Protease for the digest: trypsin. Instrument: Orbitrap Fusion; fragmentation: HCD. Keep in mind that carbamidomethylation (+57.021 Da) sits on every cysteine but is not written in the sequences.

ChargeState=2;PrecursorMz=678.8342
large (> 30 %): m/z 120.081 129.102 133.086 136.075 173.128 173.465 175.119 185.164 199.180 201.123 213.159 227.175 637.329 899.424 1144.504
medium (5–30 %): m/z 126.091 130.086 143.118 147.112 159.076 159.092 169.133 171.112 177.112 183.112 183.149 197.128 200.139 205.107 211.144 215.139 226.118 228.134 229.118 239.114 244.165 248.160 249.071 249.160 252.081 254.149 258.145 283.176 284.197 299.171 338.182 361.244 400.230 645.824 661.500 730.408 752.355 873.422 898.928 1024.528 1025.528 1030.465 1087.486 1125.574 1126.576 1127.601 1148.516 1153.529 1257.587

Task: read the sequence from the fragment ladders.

With m/z 678.8342 and charge 2+, the precursor has a neutral mass of 1355.654 Da.

In the y series, reading runs from the C-terminus and begins at water plus a proton (19.018):
y1 175.119: +156.101 = R
y2 338.182: +163.063 = Y
y 637.329: +299.147 = a gap, perhaps L/I + W
y 752.355: +115.026 = D
y 899.424: +147.069 = F
y 1030.465: +131.041 = M
y 1087.486: +57.021 = G
y 1144.504: +57.018 = G
y 1257.587: +113.083 = L/I
Step from the final y ion to the whole peptide (MH+): 99.07 = V

Together the steps give VLGGMFD[299.147]YR, with each open stretch written as its mass. Each L may be isoleucine.

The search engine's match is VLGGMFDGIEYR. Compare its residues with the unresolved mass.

- GIE: calculated 299.148, observed 299.147
Total: 1355.654 Da calculated, 1355.654 Da from the precursor.

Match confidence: near certain
Marked peaks: 120.081 is imm. F, 136.075 is imm. Y, 175.119 is y1, 185.164 is a2, 213.159 is b2, 228.134 is int LGG, 338.182 is y2, 637.329 is y5, 752.355 is y6, 899.424 is y7, 1030.465 is y8, 1087.486 is y9, 1144.504 is y10, 1257.587 is y11